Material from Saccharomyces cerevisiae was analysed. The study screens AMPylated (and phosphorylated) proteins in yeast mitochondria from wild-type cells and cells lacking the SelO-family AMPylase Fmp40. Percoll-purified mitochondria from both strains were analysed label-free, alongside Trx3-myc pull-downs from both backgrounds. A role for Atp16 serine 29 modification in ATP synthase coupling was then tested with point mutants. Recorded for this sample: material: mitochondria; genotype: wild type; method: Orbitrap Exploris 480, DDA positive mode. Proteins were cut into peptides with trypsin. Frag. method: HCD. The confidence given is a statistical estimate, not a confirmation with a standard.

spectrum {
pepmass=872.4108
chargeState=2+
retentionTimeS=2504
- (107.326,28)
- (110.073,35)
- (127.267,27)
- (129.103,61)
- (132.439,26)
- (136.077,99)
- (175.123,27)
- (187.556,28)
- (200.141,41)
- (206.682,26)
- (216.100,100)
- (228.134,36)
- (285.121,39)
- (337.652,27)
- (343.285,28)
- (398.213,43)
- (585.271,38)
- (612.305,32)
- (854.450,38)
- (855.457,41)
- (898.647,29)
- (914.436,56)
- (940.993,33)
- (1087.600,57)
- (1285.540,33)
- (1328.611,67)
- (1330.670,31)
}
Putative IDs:
- NTSIDADIDTIEN[Deamidated]GHK	45%
Precursor neutral mass: 1742.807 Da
Ions assigned: 110.07 -> immonium H, 129.10 -> y1-18, 216.10 -> b2, 285.12 -> b3-18, 585.27 -> y5, 914.44 -> y8, 1328.61 -> y12